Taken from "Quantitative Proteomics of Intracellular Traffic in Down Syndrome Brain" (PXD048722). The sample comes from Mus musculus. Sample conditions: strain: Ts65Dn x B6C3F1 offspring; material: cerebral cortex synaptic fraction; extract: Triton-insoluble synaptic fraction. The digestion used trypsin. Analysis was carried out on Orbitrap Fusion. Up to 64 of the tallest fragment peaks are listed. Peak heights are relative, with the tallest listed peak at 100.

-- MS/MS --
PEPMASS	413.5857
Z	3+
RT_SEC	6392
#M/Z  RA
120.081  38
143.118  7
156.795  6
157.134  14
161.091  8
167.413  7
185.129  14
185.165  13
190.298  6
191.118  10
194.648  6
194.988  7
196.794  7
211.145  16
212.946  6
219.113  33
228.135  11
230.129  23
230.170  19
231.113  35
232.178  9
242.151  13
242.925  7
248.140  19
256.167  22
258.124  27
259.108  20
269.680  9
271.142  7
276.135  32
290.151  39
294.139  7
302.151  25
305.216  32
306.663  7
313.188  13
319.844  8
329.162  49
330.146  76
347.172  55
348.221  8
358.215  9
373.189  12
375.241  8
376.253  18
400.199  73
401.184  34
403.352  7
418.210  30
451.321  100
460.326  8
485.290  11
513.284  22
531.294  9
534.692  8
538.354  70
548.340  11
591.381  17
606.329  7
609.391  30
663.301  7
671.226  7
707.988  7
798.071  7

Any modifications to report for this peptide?
Yes, the following: a TMTpro tag on K9.

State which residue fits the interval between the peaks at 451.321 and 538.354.
Delta = 87.033; match: serine (S) (residue mass 87.032).

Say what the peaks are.
  451.321 y1+
  538.354 y2+
  269.680 y2++
  609.391 y3+
  276.135 b2+
  347.172 b3+
  418.210 b4+
  531.294 b5+
  591.381 y3-H2O+
  258.124 b2-H2O+
  259.108 b2-NH3+
  329.162 b3-H2O+
  330.146 b3-NH3+
  400.199 b4-H2O+
  401.184 b4-NH3+
  513.284 b5-H2O+
  248.140 a2+
  157.134 int AL-CO
  185.129 int AL
  191.118 int FA-CO
  219.113 int FA
  256.167 int AAL
  290.151 int FAA
  120.081 immonium F
  305.216 tag ion

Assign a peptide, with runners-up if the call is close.
QFAALVASK[TMTpro] (firm, 99%)

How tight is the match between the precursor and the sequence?
The theoretical m/z is 413.5858, which gives an error of -0.2 ppm.

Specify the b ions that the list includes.
b2, b3, b4 and b5.

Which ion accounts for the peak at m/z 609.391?
What appears at m/z 609.391 is y3+, namely the last 3 residues (ASK), charge 1+.

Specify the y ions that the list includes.
y1, y2 and y3.